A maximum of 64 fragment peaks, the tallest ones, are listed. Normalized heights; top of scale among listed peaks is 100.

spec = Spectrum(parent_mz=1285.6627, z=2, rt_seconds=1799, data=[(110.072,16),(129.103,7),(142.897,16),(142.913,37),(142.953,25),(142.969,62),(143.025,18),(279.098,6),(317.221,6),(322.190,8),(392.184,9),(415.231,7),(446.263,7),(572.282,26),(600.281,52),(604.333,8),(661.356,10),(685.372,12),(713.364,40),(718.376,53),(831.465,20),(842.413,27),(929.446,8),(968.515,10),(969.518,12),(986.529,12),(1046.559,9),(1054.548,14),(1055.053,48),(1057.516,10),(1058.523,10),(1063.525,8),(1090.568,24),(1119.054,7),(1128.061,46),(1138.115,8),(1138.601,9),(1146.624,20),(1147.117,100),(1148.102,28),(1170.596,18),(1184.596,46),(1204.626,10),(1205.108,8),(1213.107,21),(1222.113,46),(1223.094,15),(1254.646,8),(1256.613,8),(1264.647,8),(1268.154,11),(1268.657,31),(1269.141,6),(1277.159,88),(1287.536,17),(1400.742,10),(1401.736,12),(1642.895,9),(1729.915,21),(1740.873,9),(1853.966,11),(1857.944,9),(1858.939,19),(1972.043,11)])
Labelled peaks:
* 110.07 = immonium H
* 129.10 = y1-H2O
* 279.10 = b2
* 317.22 = y3
* 322.19 = LAH internal
* 392.18 = b3
* 446.26 = y4
* 572.28 = a5
* 600.28 = b5
* 604.33 = y6
* 661.36 = y7
* 685.37 = a6
* 713.36 = b6
* 718.38 = y8
* 831.47 = y9
* 842.41 = b7
* 929.45 = b8
* 968.52 = y10
* 1054.55 = y20++
* 1057.52 = b10
* 1058.52 = b10 isotope
* 1119.05 = b21-NH3++
* 1138.12 = y22-NH3++
* 1146.62 = y22++
* 1170.60 = b11
* 1277.16 = parent-NH3++
* 1400.74 = y13
* 1401.74 = y13 isotope
* 1857.94 = y18
* 1858.94 = y18 isotope
Top hit: YDLAHIESGAIFREHIGGGTELGK
Conf.: 99%
Modified residues: none
Molecular formula: C114H176N32O36
Calculated monoisotopic mass: 2569.2925 Da
Matched intensity: 42%
Measured neutral mass: 2569.311 Da

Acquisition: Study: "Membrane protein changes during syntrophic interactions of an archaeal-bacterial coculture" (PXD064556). Organisms in this study: Nitratidesulfovibrio vulgaris str. Hildenborough and Methanococcus maripaludis S2. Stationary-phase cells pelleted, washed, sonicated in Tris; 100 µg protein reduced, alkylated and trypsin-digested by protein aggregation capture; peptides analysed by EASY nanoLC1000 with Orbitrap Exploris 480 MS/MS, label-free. Experimental condition: material: whole cells; medium: CCMA medium, anaerobic, 37 °C; time: stationary phase. Proteolytic enzyme: trypsin. Acquisition: HCD on Orbitrap Exploris 480.